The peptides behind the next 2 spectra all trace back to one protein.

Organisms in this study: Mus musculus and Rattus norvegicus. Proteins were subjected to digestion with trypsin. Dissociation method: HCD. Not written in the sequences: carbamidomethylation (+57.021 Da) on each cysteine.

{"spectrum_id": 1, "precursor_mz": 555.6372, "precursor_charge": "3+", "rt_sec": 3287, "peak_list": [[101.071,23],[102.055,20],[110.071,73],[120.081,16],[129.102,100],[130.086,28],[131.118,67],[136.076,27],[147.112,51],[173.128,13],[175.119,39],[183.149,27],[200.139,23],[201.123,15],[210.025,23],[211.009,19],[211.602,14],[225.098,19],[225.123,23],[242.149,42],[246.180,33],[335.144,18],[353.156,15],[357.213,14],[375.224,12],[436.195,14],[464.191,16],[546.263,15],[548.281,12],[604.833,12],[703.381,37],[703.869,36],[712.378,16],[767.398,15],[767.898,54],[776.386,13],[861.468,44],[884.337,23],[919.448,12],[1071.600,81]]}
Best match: LQQSHPLSASQIQ(+0.98)VK, 0.90; alternatively LQQSHPLSASQ(+0.98)IQVK, 0.05
Localization is not certain.
Fragment matches (top candidate): y1 = 147.11, y2 = 246.18, y3 = 375.22, y8 = 861.47, y10 = 1071.60, y11^2+ = 604.83, y13^2+ = 712.38, b2 = 242.15, y1-H2O = 129.10, y1-NH3 = 130.09, y3-H2O = 357.21, y13-NH3^2+ = 703.87, y14-H2O^2+ = 767.40, y14-NH3^2+ = 767.90, b2-NH3 = 225.12, internal LS-CO = 173.13, internal LS = 201.12, internal SH = 225.10, internal QSH-H2O = 335.14, internal QSH = 353.16, Q immonium = 101.07, H immonium = 110.07

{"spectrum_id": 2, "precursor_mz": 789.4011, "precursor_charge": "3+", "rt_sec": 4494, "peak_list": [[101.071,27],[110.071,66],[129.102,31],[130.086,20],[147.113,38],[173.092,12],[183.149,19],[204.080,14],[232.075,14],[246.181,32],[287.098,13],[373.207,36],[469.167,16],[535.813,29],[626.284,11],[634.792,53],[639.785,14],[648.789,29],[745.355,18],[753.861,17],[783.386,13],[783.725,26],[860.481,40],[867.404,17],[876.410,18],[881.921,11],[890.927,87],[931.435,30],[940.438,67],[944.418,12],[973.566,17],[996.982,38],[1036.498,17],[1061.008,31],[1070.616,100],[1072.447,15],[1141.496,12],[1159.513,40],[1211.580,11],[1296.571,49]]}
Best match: CAEADRLQQSHPLSASQIQVK, 0.99
Fragment matches: y1 = 147.11, y2 = 246.18, y8 = 860.48, y9 = 973.57, y10 = 1070.62, y10^2+ = 535.81, b2 = 232.08, b8 = 944.42, b10 = 1159.51, b11 = 1296.57, b11^2+ = 648.79, b13^2+ = 753.86, b16^2+ = 876.41, b17^2+ = 940.44, b18^2+ = 996.98, b19^2+ = 1061.01, y1-H2O = 129.10, y1-NH3 = 130.09, b10-H2O = 1141.50, b11-H2O^2+ = 639.79, b16-H2O^2+ = 867.40, b17-H2O^2+ = 931.44, a2 = 204.08, precursor-NH3^3+ = 783.73, Q immonium = 101.07, H immonium = 110.07

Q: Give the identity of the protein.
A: Spectrin alpha chain, non-erythrocytic 1 (Sptan1, P16546, Mus musculus).